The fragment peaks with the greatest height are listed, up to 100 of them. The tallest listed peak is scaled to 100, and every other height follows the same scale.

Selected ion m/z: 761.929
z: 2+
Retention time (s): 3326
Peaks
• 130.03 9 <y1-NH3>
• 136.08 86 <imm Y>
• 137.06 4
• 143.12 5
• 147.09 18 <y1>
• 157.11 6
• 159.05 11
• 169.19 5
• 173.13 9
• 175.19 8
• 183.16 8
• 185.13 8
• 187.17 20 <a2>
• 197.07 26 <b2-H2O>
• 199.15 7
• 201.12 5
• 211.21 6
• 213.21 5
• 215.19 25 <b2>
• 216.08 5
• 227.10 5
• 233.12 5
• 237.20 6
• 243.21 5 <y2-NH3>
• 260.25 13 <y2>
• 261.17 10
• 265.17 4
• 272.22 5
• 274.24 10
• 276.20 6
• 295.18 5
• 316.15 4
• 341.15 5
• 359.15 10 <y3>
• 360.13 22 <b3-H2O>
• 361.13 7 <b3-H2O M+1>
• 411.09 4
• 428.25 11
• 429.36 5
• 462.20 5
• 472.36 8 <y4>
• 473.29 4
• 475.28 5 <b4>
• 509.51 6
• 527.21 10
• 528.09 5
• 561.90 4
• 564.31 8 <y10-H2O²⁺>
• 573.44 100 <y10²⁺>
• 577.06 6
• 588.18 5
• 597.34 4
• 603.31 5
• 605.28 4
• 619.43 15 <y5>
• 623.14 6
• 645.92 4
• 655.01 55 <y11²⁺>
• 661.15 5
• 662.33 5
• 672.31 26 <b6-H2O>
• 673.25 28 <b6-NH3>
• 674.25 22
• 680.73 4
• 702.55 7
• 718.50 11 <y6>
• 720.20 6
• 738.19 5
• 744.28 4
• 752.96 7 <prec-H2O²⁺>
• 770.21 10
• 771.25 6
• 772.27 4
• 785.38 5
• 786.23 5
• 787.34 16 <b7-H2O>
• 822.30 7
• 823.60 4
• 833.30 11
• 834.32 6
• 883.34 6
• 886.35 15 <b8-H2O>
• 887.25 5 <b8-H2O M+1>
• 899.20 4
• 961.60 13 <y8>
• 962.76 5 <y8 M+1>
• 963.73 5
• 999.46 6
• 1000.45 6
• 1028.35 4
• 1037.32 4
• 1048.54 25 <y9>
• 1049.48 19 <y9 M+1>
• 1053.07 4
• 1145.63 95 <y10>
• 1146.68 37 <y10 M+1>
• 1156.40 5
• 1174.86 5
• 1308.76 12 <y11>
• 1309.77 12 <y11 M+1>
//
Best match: ITYPSQDVFLVIK - 0.99
Modified residues: none
Chemical formula: C73H115N15O20
Monoisotopic mass: 1521.8443 Da
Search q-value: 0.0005
Cleavage: one end was not made by the enzyme
Residues whose order the peaks leave open: I1-T2, Q6-D7

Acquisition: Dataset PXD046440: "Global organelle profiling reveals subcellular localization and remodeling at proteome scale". Organisms in this study: Homo sapiens and Human coronavirus OC43. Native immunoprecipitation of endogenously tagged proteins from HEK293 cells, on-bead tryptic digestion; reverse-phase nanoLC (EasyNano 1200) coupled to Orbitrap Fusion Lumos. Enzyme used for proteolysis: trypsin. Acquisition details: instrument Orbitrap Fusion Lumos, fragmentation HCD. Fragment masses are of low resolution, good to about 0.5 m/z.